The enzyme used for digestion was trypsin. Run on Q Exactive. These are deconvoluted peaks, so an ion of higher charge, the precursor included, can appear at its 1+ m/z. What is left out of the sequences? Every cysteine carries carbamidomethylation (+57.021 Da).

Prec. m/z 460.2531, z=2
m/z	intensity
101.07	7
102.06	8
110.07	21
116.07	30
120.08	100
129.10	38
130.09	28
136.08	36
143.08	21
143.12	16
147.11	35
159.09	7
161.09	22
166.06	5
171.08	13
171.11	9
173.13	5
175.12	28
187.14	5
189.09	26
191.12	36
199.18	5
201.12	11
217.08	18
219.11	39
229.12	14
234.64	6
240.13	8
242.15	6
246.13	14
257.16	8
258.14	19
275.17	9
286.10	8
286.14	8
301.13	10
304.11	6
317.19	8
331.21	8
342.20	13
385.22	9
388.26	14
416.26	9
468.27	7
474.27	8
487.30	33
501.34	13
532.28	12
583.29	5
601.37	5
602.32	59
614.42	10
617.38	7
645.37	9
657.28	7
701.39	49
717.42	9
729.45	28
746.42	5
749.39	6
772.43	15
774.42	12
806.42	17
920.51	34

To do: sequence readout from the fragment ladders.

A precursor at m/z 460.2531 with charge 2+ means a neutral mass of 918.492 Da.

y ladder, read from the C-terminal end, beginning with water plus a proton (19.018):
y1 175.12: +156.10 = R
y3 317.19: +142.07 = tentatively A + A
y4 416.26: +99.07 = V
y5 487.30: +71.04 = A
y6 602.32: +115.02 = D
y7 701.39: +99.07 = V
y8 772.43: +71.04 = A
From the end of the y ladder to the whole peptide (MH+): 147.07 = F

Result: FAVDAV<142.07>R, incomplete where a mass is shown.

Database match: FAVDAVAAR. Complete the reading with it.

AA accounts for the 142.07 gap (calc. 142.074).
Peptide mass: 918.492 Da (calculated).

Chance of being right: 99%
Matched peaks: y1 175.12, y3 317.19, y4 416.26, y5 487.30, y6 602.32, y7 701.39, y8 772.43, b2 219.11, a2 191.12, int AVA 242.15, int AVD 286.14, immonium F 120.08